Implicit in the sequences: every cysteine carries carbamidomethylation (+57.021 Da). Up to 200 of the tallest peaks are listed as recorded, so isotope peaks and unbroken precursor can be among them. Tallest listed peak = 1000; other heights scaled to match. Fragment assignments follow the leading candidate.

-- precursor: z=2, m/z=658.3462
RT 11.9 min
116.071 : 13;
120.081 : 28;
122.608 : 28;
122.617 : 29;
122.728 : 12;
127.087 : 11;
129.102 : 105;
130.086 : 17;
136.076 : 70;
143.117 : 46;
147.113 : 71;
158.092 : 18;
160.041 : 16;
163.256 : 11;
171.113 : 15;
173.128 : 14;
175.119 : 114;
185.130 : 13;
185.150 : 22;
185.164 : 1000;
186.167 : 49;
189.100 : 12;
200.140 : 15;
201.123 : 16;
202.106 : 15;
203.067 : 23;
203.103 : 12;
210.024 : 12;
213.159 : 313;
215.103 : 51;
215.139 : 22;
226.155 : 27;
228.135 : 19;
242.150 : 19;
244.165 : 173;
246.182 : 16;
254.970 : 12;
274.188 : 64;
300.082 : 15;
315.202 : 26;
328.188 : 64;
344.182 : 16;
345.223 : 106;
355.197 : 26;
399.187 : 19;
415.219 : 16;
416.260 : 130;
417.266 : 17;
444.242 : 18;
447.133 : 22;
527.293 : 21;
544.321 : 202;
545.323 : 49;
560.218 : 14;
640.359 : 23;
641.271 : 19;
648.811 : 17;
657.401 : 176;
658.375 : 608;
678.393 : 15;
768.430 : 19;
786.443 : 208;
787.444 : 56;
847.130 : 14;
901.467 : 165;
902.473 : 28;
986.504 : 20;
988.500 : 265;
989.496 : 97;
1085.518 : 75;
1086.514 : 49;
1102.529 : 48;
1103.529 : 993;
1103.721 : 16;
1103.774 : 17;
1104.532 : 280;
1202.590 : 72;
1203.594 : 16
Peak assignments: 175.119: y1 | 274.188: y2 | 345.223: y3 | 416.260: y4 | 544.321: y5 | 786.443: y7 | 901.467: y8 | 988.500: y9 | 1103.529: y10 | 1202.590: y11 | 213.159: b2 | 328.188: b3 | 415.219: b4 | 158.092: y1-NH3 | 527.293: y5-NH3 | 768.430: y7-H2O | 1085.518: y10-H2O | 641.271: b6-H2O | 185.164: a2 | 143.117: int AV-CO | 171.113: int AV | 203.067: int N(deam)S | 215.103: int VN(deam) | 242.150: int IQ | 447.133: int N(deam)SDE | 186.167: a2 isotope | 417.266: y4 isotope | 545.323: y5 isotope | 787.444: y7 isotope | 902.473: y8 isotope | 989.496: y9 isotope | 1086.514: y10-H2O isotope | 1104.532: y10 isotope | 1203.594: y11 isotope
Putative peptide: LVN(deam)SDEIQAAVR (confidence 99%)
Calculated mass: 1314.6779 Da; Precursor error: -0.1 ppm; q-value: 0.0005; From protein: Large ribosomal subunit protein uL4 (rpl4, Q54Z69); Position in protein: 291-302; Order taken from the database: E6-I7

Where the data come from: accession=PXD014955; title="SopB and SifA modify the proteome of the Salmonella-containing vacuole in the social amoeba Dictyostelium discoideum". The study's record names Dictyostelium discoideum and Salmonella enterica subsp. enterica serovar Typhimurium str. 14028S. Recorded for this sample: fraction: gel slice 7. Protease used: trypsin. Recorded with HCD fragmentation (instrument: Q Exactive).